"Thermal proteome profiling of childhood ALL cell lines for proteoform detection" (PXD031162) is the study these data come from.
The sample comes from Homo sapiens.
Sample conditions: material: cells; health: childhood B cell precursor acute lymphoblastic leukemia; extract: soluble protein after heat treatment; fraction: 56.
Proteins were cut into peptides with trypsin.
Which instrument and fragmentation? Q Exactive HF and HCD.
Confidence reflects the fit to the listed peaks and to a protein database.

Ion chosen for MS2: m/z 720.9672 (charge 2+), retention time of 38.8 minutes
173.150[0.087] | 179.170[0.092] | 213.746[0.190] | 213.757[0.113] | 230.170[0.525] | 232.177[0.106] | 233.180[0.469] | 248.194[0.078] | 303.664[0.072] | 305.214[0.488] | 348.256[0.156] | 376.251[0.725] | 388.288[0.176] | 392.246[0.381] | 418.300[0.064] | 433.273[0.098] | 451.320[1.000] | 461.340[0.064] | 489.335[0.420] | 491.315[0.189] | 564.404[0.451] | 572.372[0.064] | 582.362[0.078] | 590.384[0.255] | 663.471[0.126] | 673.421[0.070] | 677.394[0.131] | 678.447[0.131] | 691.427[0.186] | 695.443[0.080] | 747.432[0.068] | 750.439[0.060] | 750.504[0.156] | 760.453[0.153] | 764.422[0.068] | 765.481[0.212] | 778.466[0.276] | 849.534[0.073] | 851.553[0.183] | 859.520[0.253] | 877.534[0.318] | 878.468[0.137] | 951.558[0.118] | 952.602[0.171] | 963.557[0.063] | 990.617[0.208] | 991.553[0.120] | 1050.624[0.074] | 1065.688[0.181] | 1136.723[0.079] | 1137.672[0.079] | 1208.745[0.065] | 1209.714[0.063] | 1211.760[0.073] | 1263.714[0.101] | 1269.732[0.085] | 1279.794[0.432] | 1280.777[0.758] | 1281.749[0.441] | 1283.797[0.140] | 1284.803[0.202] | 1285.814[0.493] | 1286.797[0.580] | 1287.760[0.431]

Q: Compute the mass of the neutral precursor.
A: Neutral mass: 1439.920 Da; formula: (m/z − 1.00728) × 2.

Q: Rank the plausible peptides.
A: [+304.2071]-ALTTSVLK[+304.2071]
ID confidence: 0.99

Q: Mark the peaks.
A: [(305.214, "intact tag"), (348.256, "a1"), (376.251, "b1"), (451.320, "y1"), (461.340, "a2"), (489.335, "b2"), (564.404, "y2"), (572.372, "b3-H2O"), (590.384, "b3"), (663.471, "y3"), (673.421, "b4-H2O"), (691.427, "b4"), (750.504, "y4"), (760.453, "b5-H2O"), (778.466, "b5"), (849.534, "a6"), (851.553, "y5"), (859.520, "b6-H2O"), (877.534, "b6"), (952.602, "y6"), (990.617, "b7"), (1065.688, "y7")]

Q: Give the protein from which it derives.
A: CD81 antigen (CD81, P60033), residues 164 to 171.